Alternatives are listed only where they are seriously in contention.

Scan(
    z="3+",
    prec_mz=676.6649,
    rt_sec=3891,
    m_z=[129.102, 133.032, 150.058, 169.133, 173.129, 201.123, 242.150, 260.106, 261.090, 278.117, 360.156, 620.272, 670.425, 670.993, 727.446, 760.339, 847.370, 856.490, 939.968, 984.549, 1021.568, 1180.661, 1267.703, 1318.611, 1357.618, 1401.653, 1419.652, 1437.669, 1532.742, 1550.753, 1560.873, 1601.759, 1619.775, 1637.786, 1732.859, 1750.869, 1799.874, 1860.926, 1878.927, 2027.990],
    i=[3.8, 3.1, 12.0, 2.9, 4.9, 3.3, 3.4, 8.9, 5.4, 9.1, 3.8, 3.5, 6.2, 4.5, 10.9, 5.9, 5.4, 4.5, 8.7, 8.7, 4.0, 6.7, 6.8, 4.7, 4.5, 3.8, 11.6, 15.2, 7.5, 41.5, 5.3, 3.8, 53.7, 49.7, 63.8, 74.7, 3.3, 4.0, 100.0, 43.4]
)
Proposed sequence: KM(ox)QTDKPFDQTTISLQM, 0.90
PTMs: oxidation on M2
Theoretical neutral mass: 2026.9704 Da
Mass error: +1.2 ppm
Protein match: Calponin-3 (CNN3, Q15417)
Stretches of unproven order: K1-D5, K6-T12
Marked peaks:
150.058	y1
278.117	y2
620.272	b5
1437.669	b12
1550.753	b13
1637.786	b14
1750.869	b15
1878.927	b16
939.968	b16 2+
260.106	y2-H2O
261.090	y2-NH3
1318.611	b11-H2O
1419.652	b12-H2O
1532.742	b13-H2O
1619.775	b14-H2O
1732.859	b15-H2O
1860.926	b16-H2O
670.993	p-NH3 3+
2027.990	p
173.129	int. IS-CO
201.123	int. IS
242.150	int. LQ
360.156	int. PFD

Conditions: organism=Homo sapiens. Recorded for this sample: run type: fraction series; strain: SK-N-MC expressing HLA-A*02:01; material: cells; health: Ewing sarcoma; treatment: untreated; extract: HLA class I peptides (bb7.2 immunoprecipitation); fraction: 4. Undigested sample; no protease applied. Instrument | Orbitrap Fusion.